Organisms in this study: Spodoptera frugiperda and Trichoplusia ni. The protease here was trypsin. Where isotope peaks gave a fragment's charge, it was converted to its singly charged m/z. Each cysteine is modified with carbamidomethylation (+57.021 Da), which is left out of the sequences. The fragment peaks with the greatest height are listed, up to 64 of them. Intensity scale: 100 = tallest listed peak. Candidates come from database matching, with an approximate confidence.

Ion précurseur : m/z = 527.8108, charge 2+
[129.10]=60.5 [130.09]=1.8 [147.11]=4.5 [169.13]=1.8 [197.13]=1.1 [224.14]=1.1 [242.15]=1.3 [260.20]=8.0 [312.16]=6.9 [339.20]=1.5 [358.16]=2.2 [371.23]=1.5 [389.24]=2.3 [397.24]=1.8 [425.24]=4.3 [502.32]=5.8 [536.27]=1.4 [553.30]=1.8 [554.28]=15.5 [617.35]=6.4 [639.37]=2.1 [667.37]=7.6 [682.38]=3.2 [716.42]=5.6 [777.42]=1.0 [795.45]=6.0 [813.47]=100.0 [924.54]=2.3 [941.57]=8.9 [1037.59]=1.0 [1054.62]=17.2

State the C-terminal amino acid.
Lysine, written K.

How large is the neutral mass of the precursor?
Neutral mass: 1053.607 Da; formula: (m/z − 1.00728) × 2.

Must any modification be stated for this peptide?
Yes, modified as follows: acetylation on the N-terminus.

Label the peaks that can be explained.
147.11 → y1
260.20 → y2
389.24 → y3
502.32 → y4
617.35 → y5
716.42 → y6
813.47 → y7
941.57 → y8
242.15 → b2
339.20 → b3
553.30 → b5
129.10 → y1-H2O
130.09 → y1-NH3
371.23 → y3-H2O
924.54 → y8-NH3
224.14 → b2-H2O
536.27 → b5-NH3
777.42 → b7-H2O
1054.62 → prec
169.13 → internal PV-CO
197.13 → internal PV
312.16 → internal PVD
358.16 → internal DLE
425.24 → internal PVDL
554.28 → internal PVDLE
667.37 → internal PVDLEL

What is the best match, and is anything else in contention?
1. [Acetyl]-AKPVDLELK (very high, 99%)

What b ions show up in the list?
b2, b3 and b5.

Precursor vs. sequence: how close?
Referenced to the computed m/z of 527.8108, the error is 0.0 ppm.

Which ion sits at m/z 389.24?
That peak, m/z 389.24, is y3: the last 3 residues (ELK), charge 1+.